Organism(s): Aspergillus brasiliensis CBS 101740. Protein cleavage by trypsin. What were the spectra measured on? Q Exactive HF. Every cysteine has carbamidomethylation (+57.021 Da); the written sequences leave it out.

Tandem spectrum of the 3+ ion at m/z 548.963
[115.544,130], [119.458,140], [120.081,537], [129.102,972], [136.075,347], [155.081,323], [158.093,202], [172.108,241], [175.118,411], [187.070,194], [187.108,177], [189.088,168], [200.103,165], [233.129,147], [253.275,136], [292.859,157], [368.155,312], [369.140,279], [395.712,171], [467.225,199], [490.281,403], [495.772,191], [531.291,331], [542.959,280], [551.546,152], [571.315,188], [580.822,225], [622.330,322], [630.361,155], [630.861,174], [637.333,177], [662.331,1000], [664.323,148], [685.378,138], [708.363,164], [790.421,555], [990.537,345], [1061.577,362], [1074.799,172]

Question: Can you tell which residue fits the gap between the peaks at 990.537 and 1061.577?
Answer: Here the gap is 71.040, a match for alanine (A) with its residue mass of 71.037.

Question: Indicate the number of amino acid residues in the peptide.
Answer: The peptide is 16 residues long.

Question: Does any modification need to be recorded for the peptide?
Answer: None to report.

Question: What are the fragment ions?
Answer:
175.118 → y1
490.281 → y4
662.331 → y6
790.421 → y7
395.712 → y7++
990.537 → y9
495.772 → y9++
1061.577 → y10
531.291 → y10++
580.822 → y11++
630.361 → y12++
200.103 → b2
158.093 → y1-NH3
368.155 → b4-H2O
369.140 → b4-NH3
467.225 → b5-H2O
637.333 → b7-H2O
172.108 → a2
542.959 → prec-H2O+++
187.070 → int(AD)
630.861 → y12++ 13C

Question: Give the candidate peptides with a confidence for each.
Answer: QAADVVASLKGDIAMR [99%]

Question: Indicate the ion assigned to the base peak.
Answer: The peak at m/z 662.331 is y6: the last 6 residues (GDIAMR), charge 1+.

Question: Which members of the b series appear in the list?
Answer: b2.